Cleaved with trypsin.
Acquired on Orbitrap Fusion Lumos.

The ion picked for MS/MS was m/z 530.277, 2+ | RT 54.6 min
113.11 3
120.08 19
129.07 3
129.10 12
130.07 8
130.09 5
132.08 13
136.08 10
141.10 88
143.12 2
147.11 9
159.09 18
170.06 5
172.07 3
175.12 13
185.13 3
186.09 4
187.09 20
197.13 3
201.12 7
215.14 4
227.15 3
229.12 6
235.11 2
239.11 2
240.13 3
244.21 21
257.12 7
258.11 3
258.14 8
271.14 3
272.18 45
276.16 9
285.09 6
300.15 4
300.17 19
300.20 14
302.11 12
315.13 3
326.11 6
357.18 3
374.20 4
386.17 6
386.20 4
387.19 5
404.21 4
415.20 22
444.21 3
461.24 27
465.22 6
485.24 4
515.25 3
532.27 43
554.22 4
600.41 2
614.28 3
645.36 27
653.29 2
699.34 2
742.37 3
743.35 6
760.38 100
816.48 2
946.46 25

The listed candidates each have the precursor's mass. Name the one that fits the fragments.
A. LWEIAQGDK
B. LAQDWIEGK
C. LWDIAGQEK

LWDIAGQEK, labeled C. Matched fragment ions of the b and y series: 4 for A, 3 for B and 10 for C.

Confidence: 99%
Explained peaks:
m/z 147.11: y1
m/z 276.16: y2
m/z 404.21: y3
m/z 461.24: y4
m/z 532.27: y5
m/z 645.36: y6
m/z 760.38: y7
m/z 946.46: y8
m/z 300.17: b2
m/z 415.20: b3
m/z 129.10: y1-H2O
m/z 130.09: y1-NH3
m/z 258.14: y2-H2O
m/z 386.20: y3-H2O
m/z 387.19: y3-NH3
m/z 444.21: y4-NH3
m/z 515.25: y5-NH3
m/z 742.37: y7-H2O
m/z 743.35: y7-NH3
m/z 465.22: y8-NH3++
m/z 272.18: a2
m/z 129.07: int(AG)
m/z 185.13: int(IA)
m/z 186.09: int(GQ)
m/z 201.12: int(DI-CO)
m/z 229.12: int(DI)
m/z 257.12: int(AGQ)
m/z 258.11: int(QE)
m/z 300.15: int(DIA)
m/z 302.11: int(WD)
m/z 315.13: int(GQE)
m/z 357.18: int(DIAG)
m/z 386.17: int(AGQE)
m/z 159.09: imm W